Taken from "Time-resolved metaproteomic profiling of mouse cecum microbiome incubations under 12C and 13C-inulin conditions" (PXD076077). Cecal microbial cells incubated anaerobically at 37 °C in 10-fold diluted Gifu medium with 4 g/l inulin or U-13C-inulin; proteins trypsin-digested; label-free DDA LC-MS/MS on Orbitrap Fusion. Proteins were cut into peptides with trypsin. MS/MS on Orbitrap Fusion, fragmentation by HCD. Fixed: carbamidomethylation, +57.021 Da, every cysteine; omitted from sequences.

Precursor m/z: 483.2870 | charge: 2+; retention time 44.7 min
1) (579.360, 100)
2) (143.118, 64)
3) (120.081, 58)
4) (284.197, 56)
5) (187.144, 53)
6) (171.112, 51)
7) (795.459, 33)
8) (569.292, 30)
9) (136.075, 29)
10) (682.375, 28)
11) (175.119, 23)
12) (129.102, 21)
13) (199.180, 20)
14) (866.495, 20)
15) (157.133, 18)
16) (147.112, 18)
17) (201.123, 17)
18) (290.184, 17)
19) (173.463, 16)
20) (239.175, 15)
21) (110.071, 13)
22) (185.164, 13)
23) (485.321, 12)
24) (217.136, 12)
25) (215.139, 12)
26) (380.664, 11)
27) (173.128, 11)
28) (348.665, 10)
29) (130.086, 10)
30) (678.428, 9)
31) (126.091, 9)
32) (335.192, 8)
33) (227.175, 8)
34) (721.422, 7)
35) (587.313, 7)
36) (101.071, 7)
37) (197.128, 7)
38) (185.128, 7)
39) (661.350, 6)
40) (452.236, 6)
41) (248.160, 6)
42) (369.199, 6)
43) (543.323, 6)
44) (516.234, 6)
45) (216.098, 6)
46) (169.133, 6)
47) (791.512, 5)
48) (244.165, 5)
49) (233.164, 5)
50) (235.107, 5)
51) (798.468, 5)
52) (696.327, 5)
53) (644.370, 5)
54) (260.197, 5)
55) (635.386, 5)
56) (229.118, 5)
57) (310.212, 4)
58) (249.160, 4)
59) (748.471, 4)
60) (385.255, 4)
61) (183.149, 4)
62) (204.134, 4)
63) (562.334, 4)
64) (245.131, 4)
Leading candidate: VAILSFSTK
Confidence: toss-up, 50%
Competing matches: VALLSFSTK - toss-up, 50%
Assigned peaks (top candidate): 147.112 [y(1)]; 248.160 [y(2)]; 335.192 [y(3)]; 569.292 [y(5)]; 682.375 [y(6)]; 795.459 [y(7)]; 866.495 [y(8)]; 171.112 [b(2)]; 284.197 [b(3)]; 129.102 [y(1)-18]; 130.086 [y(1)-17]; 143.118 [a(2)]; 120.081 [imm F]